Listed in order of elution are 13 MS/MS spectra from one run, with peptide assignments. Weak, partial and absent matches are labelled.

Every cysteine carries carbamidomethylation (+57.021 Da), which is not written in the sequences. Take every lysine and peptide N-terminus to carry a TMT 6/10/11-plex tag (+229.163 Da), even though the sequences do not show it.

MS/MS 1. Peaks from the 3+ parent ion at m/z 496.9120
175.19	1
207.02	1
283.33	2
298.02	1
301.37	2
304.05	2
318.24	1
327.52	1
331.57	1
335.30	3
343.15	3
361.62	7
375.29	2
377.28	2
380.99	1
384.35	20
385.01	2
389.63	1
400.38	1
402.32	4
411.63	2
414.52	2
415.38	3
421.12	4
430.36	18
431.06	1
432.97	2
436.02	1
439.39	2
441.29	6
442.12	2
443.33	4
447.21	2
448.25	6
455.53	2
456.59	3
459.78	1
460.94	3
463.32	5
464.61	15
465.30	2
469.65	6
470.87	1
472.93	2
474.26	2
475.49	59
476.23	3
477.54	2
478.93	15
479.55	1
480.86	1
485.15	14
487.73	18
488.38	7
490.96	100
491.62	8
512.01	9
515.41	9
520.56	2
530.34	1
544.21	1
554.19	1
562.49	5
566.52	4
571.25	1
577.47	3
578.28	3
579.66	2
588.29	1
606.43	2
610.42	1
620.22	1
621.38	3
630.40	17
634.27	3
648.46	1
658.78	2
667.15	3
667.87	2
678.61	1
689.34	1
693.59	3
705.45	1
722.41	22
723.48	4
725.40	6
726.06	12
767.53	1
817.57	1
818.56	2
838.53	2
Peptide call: TALN[Deamidated]HCNLCR
Chance of being right: 99%
Next best: n/a
Molecular formula: C57[13C]4H102N19[15N]O19S2
Precursor neutral mass: 1487.714 Da
Order not fixed by the main ion series: T1-A2, C9-R10
Matched peaks: y2 = 335.30 | b2-H2O or b5^2 = 384.35 | b2 = 402.32 | y6^2 = 430.36 | y3 = 448.25 | b6^2 = 464.61 | y7^2 = 487.73 | parent-H2O^3 = 490.96 | b3 = 515.41 | b4 = 630.40 | y5 = 722.41 | y5 13C = 723.48

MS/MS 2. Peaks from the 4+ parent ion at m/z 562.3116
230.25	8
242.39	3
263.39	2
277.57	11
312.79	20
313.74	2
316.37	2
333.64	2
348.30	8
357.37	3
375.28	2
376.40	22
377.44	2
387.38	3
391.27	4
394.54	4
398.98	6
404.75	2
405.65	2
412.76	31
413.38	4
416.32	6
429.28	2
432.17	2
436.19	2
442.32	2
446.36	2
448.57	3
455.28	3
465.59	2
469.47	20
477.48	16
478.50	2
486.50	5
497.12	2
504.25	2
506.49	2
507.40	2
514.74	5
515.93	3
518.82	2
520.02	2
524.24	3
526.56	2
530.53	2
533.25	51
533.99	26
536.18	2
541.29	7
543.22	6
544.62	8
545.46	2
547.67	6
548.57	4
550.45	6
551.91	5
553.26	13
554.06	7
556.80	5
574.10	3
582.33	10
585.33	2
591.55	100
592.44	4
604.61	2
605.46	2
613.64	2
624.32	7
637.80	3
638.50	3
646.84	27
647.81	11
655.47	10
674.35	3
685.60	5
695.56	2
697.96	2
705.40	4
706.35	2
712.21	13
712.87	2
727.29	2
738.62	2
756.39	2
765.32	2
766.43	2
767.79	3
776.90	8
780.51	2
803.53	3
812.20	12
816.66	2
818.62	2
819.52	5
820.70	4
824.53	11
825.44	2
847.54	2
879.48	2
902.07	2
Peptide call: GQ[Deamidated]HAAEIQPLAQSHATK
Chance of being right: 95%
Next best: n/a
Molecular formula: C92[13C]8H162N26[15N]2O30
Organism: Mus musculus
Precursor neutral mass: 2245.217 Da
Order not fixed by the main ion series: G1-Q2, P9-S13, H14-A15
Matched peaks: b3^2 = 277.57 | b4^2 = 312.79 | y1 = 376.40 | y1 13C = 377.44 | b6^2 = 412.76 | b2 = 416.32 | b7^2 = 469.47 | y2 = 477.48 | y2 13C = 478.50 | b8^2 = 533.25 | b3 = 553.26 | y9^2 = 591.55 | y10^2 = 655.47 | y4 = 685.60 | b5 = 695.56 | y11^2 = 712.21 | y13^2 = 812.20 | b6 = 824.53 | b6 13C = 825.44

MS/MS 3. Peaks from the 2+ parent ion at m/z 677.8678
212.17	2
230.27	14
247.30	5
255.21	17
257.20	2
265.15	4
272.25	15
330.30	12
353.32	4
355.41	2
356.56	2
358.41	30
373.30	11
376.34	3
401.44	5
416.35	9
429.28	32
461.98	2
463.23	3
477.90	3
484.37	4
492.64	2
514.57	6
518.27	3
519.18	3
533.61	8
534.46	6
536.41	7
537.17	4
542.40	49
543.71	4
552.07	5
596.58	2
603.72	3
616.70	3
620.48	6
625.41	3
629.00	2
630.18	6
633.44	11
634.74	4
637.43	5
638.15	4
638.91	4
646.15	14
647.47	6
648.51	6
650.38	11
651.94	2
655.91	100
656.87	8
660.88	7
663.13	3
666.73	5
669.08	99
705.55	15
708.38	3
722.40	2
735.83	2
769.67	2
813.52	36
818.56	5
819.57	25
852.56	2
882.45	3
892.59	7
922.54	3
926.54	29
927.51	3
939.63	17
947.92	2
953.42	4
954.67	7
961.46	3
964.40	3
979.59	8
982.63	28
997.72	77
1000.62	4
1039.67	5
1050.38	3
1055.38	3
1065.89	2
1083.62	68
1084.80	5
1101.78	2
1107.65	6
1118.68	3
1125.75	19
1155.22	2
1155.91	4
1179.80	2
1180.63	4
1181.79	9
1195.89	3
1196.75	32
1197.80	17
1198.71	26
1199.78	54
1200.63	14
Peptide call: QALYNYTPR
Chance of being right: 99%
Next best: n/a
Molecular formula: C59[13C]4H96N15[15N]O17
Organism: Mus musculus
Precursor neutral mass: 1353.721 Da
Order not fixed by the main ion series: none
Matched peaks: y2-NH3 = 255.21 | y2 = 272.25 | a1 = 330.30 | b1 = 358.41 | y3 = 373.30 | a2 = 401.44 | b2 = 429.28 | y4-H2O = 518.27 | y4 = 536.41 | b3 = 542.40 | y5-NH3 = 633.44 | y5 = 650.38 | parent-H2O^2 = 669.08 | b4 = 705.55 | y6 = 813.52 | b5 = 819.57 | y7 = 926.54 | y7 13C = 927.51 | y8-H2O = 979.59 | b6 = 982.63 | y8 = 997.72 | b7 = 1083.62 | b7 13C = 1084.80 | b8 = 1180.63

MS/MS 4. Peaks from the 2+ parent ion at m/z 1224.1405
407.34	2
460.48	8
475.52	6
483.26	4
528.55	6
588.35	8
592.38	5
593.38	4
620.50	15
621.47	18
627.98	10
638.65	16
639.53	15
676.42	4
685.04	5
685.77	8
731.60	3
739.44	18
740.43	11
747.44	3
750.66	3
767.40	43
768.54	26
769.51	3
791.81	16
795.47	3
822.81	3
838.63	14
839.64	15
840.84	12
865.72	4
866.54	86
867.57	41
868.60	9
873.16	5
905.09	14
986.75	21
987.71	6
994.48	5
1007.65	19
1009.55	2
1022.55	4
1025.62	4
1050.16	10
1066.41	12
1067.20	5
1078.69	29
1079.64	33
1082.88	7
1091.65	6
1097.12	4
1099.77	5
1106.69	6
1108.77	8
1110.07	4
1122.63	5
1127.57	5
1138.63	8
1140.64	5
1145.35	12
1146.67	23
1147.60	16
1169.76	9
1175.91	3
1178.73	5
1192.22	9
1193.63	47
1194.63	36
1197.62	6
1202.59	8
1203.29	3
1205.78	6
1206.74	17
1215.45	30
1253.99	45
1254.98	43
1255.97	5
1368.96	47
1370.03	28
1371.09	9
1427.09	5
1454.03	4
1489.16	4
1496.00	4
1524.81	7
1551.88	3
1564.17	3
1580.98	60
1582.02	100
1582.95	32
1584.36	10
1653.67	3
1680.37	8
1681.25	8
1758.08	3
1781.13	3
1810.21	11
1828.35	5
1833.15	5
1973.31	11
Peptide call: TECFVPDDKEEYVK with an M+1 precursor
Chance of being right: 99%
Next best: n/a
Molecular formula: C101[13C]12H175N20[15N]3O34S
Organism: Mus musculus
Precursor neutral mass: 2446.266 Da (M+1 peak)
Order not fixed by the main ion series: T1-E2, F4-V5, P6-D7, K9-E11, V13-K14
Matched peaks: b2 = 460.48 | y2 = 475.52 | a3 = 592.38 | b3 = 620.50 | y3-NH3 = 621.47 | y3 = 638.65 | y7^2 = 685.04 | a4 = 739.44 | b4 or y4 = 767.40 | a5 = 838.63 | b5 = 866.54 | b5 13C = 867.57 | b11^2 or y11-H2O^2 = 905.09 | b12^2 = 986.75 | b7 = 1078.69 | b8 = 1193.63 | b8 13C = 1194.63 | y6 = 1253.99 | y6 13C = 1254.98 | y7 = 1368.96 | y7 13C = 1370.03 | y9 = 1580.98 | y11-NH3 = 1810.21

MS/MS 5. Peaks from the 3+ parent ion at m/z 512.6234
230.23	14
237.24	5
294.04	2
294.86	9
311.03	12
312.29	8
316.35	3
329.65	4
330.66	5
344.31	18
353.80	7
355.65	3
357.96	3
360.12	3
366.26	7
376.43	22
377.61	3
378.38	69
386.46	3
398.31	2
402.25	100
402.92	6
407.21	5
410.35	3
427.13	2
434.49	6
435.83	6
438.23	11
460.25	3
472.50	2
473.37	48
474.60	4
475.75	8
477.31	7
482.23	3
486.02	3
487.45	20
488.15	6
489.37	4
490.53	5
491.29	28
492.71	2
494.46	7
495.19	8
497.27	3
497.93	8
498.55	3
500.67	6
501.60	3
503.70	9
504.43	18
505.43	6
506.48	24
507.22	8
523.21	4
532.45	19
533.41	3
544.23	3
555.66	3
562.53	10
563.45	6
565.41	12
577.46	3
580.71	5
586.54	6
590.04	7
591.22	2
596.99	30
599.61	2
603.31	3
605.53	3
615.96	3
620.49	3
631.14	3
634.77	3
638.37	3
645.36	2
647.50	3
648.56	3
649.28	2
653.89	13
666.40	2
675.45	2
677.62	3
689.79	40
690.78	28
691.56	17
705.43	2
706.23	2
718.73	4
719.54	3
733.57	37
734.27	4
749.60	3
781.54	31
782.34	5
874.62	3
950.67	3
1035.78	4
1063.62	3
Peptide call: NPPQDFLPK plus a sodium ion in place of a proton (+21.982 Da), site not determined
Chance of being right: 90%
Next best: n/a
Organism: Mus musculus
Precursor neutral mass: 1534.848 Da
Matched peaks: b1 = 344.31 | y1 = 376.43 | y1 13C = 377.61 | b5^2 = 402.25 | y2 = 473.37 | b7^2 = 532.45 | y3 = 586.54 | y8^2 = 596.99 | b4 = 666.40 | y4 = 733.57 | b6 = 950.67 | b7 = 1063.62

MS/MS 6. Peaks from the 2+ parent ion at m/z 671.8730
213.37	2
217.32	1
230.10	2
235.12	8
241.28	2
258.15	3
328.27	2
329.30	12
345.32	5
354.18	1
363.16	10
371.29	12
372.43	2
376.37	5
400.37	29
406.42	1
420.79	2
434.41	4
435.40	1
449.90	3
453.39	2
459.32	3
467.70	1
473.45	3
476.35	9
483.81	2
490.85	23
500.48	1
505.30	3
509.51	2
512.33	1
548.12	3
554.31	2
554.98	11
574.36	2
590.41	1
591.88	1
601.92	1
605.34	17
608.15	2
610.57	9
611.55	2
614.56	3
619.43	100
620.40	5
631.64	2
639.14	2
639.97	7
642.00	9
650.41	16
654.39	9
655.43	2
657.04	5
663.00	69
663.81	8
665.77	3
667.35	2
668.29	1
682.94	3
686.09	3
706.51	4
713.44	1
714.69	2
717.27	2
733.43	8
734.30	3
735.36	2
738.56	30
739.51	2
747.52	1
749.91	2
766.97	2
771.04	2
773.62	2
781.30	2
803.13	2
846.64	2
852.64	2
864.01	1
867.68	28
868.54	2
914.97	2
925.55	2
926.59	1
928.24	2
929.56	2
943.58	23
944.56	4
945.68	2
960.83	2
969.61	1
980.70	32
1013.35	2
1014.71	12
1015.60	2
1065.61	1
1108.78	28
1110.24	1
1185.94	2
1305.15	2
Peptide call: VAPLGAELQES
Chance of being right: 99%
Next best: n/a
Molecular formula: C56[13C]4H100N13[15N]O20
Organism: Mus musculus
Precursor neutral mass: 1341.731 Da
Order not fixed by the main ion series: P3-L4, G5-A6, E10-S11
Matched peaks: y2 = 235.12 | b1 = 329.30 | y3-H2O = 345.32 | y3 = 363.16 | b2 = 400.37 | y4-NH3 = 459.32 | y4 = 476.35 | y5 = 605.34 | b4 = 610.57 | b4 13C = 611.55 | parent-H2O^2 = 663.00 | y7 = 733.43 | y7 13C = 734.30 | b6 = 738.56 | b6 13C = 739.51 | b7 = 867.68 | b7 13C = 868.54 | y9-H2O = 925.55 | y9 = 943.58 | y9 13C = 944.56 | b8 = 980.70 | y10 = 1014.71 | y10 13C = 1015.60 | b9 = 1108.78

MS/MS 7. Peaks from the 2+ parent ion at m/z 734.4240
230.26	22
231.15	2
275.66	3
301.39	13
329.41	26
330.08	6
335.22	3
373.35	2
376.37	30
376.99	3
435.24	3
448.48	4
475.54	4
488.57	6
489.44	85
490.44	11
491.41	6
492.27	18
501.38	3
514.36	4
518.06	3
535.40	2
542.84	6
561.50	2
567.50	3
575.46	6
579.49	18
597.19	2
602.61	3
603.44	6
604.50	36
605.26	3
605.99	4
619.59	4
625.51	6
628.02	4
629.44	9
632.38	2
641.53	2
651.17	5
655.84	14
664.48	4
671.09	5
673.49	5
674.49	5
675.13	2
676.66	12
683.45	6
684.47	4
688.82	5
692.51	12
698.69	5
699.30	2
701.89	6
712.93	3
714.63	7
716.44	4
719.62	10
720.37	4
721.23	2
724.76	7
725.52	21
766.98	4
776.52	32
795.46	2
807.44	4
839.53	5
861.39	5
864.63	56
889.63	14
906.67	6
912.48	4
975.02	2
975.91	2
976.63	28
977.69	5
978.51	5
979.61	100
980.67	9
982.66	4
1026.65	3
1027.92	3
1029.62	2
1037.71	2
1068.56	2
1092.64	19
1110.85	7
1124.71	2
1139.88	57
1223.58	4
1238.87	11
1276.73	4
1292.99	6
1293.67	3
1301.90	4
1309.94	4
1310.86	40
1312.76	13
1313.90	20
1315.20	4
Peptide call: VYSLGDDLK
Chance of being right: 99%
Next best: n/a
Molecular formula: C61[13C]8H112N12[15N]2O20
Precursor neutral mass: 1466.833 Da
Order not fixed by the main ion series: none
Matched peaks: a1 = 301.39 | b1 = 329.41 | y1 = 376.37 | y2 = 489.44 | y2 13C = 490.44 | b2 = 492.27 | b3 = 579.49 | y3 = 604.50 | a4 = 664.48 | b4 = 692.51 | y4 = 719.62 | parent-H2O^2 = 725.52 | y5 = 776.52 | b6 = 864.63 | y6 = 889.63 | y7 = 976.63 | y7 13C = 977.69 | b7 = 979.61 | b7 13C = 980.67 | b8 = 1092.64 | y8 = 1139.88

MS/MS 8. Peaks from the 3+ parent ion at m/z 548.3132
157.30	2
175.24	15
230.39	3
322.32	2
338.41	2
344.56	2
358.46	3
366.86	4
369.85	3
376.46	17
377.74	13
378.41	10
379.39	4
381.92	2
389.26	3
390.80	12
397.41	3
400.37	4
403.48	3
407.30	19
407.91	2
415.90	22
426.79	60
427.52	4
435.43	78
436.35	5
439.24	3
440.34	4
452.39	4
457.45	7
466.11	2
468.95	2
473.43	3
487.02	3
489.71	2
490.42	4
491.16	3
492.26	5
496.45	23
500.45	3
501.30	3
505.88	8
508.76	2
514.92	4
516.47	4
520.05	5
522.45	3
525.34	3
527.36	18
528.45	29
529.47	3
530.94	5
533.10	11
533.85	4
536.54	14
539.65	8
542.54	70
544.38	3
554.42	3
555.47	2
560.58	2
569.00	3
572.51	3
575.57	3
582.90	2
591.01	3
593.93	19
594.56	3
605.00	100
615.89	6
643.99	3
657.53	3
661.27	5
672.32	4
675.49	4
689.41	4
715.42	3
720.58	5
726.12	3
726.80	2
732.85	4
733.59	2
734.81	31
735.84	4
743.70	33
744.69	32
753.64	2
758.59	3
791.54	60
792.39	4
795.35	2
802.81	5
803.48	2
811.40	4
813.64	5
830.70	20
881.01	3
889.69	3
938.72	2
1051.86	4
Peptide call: KQDLQDLFR with a sodium ion in place of a proton (+21.982 Da) (unlocalised)
Chance of being right: 90%
Next best: n/a
Organism: Mus musculus
Precursor neutral mass: 1641.918 Da
Matched peaks: y1 = 175.24 | y2 = 322.32 | y6^2 = 407.30 | b3^2 = 415.90 | y3 = 435.43 | y3 13C = 436.35 | b5-H2O^2 = 527.36 | b5^2 = 536.54 | parent-H2O^3 = 542.54 | y4 = 572.51 | b6^2 = 605.00 | b8^2 = 734.81 | b3 = 830.70

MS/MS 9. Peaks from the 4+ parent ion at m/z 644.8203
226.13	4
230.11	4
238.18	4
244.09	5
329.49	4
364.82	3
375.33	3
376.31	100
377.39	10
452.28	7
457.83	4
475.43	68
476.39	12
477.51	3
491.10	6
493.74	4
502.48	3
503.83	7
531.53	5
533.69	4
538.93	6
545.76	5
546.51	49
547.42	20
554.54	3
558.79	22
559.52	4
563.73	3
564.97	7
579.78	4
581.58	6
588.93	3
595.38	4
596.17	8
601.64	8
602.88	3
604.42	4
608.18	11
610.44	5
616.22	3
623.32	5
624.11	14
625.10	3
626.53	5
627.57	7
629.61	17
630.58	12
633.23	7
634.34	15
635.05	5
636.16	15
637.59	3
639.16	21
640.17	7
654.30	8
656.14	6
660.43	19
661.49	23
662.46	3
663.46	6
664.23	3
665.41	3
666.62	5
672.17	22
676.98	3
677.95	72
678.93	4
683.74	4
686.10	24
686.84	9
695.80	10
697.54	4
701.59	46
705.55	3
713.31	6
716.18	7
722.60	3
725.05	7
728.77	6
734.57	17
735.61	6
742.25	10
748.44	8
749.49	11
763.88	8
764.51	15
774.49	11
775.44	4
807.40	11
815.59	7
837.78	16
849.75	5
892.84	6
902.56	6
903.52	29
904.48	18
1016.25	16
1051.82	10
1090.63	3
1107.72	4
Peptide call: VMAENEFGVGVPTETSDAVK with a calcium ion in place of two protons (+37.947 Da); the site is not settled
Chance of being right: 90%
Next best: n/a
Organism: Mus musculus
Precursor neutral mass: 2575.252 Da
Matched peaks: y1 = 376.31 | y1 13C = 377.39 | y2 = 475.43 | y2 13C = 476.39 | y3 = 546.51 | y3 13C = 547.42 | b4 = 660.43 | y4 = 661.49 | y4 13C = 662.46 | y11^2 = 686.10 | y5 = 748.44 | b5 = 774.49 | b5 13C = 775.44 | y14^2 = 837.78 | b6 = 903.52 | b6 13C = 904.48 | b17^2 = 1016.25 | b18^2 = 1051.82

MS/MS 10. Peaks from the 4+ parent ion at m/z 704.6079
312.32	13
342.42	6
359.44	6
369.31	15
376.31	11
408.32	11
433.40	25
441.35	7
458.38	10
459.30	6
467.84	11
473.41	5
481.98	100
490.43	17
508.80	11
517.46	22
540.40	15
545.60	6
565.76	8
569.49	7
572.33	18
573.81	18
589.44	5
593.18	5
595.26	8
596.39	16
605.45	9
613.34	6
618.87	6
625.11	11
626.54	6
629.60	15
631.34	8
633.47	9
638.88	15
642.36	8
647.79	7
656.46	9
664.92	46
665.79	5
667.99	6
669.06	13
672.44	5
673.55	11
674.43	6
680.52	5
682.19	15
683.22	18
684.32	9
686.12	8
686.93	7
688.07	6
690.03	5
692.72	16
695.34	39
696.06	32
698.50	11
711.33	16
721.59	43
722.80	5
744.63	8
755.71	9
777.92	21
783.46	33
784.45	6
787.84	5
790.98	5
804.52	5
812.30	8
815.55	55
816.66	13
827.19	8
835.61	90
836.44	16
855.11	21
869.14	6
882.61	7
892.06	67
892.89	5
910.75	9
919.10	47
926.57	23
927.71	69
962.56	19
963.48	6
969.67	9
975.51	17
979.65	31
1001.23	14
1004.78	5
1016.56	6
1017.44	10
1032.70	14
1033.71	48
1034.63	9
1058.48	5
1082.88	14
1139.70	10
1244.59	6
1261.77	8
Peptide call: no reliable match
Precursor neutral mass: 2814.402 Da

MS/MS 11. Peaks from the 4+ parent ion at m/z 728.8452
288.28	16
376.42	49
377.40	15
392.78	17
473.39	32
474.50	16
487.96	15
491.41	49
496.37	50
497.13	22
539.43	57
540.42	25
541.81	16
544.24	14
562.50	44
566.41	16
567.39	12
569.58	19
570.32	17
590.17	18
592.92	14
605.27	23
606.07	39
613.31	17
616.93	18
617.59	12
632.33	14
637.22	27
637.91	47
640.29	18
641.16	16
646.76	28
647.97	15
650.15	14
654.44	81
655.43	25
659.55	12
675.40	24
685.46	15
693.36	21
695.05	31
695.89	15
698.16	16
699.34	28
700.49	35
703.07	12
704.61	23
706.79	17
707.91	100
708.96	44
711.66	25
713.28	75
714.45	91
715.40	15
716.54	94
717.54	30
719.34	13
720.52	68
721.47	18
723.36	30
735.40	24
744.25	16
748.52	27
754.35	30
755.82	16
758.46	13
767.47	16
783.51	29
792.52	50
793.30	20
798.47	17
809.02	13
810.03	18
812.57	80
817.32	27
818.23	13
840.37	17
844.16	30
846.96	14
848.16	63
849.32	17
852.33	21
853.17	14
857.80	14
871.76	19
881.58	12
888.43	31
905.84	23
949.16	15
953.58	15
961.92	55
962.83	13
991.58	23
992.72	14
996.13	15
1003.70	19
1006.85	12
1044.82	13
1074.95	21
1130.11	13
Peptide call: EEIDQM[Oxidation]FAAFPPDVTGNLDYK with a calcium ion in place of two protons (+37.947 Da); the site is not settled
Chance of being right: 90%
Next best: n/a
Organism: Mus musculus
Precursor neutral mass: 2911.352 Da
Matched peaks: y1 = 376.42 | y1 13C = 377.40 | y2 = 539.43 | y2 13C = 540.42 | y3 = 654.44 | y3 13C = 655.43 | y10^2 = 695.05 | b10^2 = 714.45 | b4 = 716.54 | b4 13C = 717.54 | y4 = 767.47 | y5 = 881.58 | y15^2 = 961.92 | b6 = 991.58 | b6 13C = 992.72 | b18^2 = 1130.11

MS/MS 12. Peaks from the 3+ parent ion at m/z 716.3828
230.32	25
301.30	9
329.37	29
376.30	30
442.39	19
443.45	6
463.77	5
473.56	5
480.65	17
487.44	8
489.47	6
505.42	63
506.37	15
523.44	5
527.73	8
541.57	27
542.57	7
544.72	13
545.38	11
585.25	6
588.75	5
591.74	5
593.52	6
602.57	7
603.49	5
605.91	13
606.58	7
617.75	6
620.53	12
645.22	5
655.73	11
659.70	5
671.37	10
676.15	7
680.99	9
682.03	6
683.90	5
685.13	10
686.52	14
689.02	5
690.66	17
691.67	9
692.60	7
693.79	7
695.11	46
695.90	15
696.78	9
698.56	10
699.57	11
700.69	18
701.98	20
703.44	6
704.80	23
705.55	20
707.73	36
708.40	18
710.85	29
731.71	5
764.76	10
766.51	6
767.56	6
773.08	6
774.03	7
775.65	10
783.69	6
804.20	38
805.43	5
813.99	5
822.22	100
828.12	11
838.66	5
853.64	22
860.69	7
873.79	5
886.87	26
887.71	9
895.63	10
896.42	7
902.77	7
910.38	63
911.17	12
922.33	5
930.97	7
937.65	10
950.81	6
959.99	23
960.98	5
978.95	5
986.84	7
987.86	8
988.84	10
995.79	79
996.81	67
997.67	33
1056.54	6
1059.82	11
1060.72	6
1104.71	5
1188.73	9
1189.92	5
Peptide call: no reliable match
Precursor neutral mass: 2146.127 Da

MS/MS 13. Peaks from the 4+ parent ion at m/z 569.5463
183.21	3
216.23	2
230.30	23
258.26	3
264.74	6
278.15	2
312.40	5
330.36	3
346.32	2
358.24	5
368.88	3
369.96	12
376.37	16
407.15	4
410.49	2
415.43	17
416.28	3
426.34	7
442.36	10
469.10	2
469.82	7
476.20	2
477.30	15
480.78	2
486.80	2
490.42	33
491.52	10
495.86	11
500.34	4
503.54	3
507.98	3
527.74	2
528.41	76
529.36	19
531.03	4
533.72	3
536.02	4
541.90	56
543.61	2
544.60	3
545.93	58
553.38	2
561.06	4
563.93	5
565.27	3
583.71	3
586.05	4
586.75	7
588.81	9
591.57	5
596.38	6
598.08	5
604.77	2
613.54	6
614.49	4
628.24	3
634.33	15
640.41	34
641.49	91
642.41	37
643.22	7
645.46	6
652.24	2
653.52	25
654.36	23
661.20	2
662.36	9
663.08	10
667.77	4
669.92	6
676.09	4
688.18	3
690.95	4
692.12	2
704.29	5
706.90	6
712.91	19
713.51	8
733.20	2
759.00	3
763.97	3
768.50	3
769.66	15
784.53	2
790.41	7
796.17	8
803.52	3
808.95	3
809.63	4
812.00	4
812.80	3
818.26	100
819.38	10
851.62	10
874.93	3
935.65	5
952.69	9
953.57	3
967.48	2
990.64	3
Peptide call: no reliable match
Precursor neutral mass: 2274.156 Da

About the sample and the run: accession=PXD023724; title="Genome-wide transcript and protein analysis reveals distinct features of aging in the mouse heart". Species sampled: Mus musculus. Cross-sectional aging study of hearts from genetically diverse Diversity Outbred mice at 6, 12 and 18 months of age, combining transcriptome and TMT proteome data to find age-related changes and genetic loci modulating them. Ten mice of mixed age and sex were labelled per TMT 10-plex batch, and each batch was fractionated. The sample: strain: Diversity Outbred; material: heart; mixed in run: 10 mice of ages 6, 12 and 18 months, both sexes. Cleaved with trypsin. The instrument in this experiment was Orbitrap Fusion; ions were fragmented by CID. Fragment m/z values are accurate only to about 0.5.